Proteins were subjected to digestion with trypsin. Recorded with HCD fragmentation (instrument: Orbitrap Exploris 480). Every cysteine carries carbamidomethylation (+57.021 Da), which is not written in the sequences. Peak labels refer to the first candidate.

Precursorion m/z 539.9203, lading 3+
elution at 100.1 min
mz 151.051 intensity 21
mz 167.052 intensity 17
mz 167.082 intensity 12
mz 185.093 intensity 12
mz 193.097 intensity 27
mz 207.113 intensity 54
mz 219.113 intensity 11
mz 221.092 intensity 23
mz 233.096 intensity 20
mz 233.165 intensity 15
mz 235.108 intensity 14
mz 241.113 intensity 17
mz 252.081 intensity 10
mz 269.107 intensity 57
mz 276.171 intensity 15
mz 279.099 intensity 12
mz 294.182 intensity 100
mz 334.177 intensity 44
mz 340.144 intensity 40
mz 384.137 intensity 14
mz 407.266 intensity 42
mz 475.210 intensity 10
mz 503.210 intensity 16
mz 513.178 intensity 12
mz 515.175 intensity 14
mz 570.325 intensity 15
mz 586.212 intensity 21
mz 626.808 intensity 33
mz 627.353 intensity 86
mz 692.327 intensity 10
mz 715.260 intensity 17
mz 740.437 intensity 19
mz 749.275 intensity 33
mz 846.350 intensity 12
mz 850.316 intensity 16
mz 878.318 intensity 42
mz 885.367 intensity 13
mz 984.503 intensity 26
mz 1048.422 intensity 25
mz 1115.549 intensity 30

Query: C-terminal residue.
Lysine (K).

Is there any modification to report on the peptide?
No, none.

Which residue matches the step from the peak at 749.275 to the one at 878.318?
Delta = 129.043; match: glutamate (E) (residue mass 129.043).

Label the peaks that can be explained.
193.097 internal GY-CO | 207.113 a2 | 221.092 internal GY | 235.108 b2 | 241.113 internal MH-CO | 269.107 internal MH | 276.171 y2-H2O | 294.182 y2 | 334.177 internal LGY | 340.144 internal AMH | 384.137 internal HMD | 407.266 y3 | 475.210 a4 | 503.210 b4 | 513.178 internal HMDE | 515.175 internal MHMD | 570.325 y4 | 626.808 y10(2+) | 627.353 y5 | 692.327 y11(2+) | 740.437 y6 | 749.275 b6 | 878.318 b7 | 984.503 y8 | 1048.422 b9 | 1115.549 y9

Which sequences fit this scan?
YAMHMDELGYLFK
Est. probability: 99%

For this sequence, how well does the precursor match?
Calc. m/z 539.9195, error +1.5 ppm.